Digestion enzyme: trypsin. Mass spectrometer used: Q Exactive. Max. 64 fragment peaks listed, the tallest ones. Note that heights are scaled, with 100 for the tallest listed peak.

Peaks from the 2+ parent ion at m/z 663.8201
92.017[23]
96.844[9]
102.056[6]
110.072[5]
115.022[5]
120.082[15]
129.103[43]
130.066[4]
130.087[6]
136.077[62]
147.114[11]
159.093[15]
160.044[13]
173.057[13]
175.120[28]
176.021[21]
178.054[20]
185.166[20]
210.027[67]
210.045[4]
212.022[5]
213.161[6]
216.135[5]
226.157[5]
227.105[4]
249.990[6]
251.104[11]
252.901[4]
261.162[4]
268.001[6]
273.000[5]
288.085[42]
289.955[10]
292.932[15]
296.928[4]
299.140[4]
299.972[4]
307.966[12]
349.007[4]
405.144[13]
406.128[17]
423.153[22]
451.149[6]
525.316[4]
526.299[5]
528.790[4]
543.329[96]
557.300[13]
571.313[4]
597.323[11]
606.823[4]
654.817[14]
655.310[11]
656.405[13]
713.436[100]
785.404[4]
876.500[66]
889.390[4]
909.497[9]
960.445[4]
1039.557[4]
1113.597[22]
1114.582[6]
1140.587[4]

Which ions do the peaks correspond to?
136.08 = immonium Y; 173.06 = b2; 175.12 = y1; 288.09 = b3; 423.15 = a4; 451.15 = b4; 525.32 = y5-H2O; 526.30 = y5-NH3; 543.33 = y5; 654.82 = p-H2O 2+; 655.31 = p-NH3 2+; 713.44 = y7; 876.50 = y8; 1039.56 = y9

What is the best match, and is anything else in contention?
1. GDDYYGLPTAVR [very strong]

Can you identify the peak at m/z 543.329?
m/z 543.329 is labelled y5, which refers to the last 5 residues (PTAVR), charge 1+.

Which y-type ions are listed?
y1, y5, y7, y8 and y9.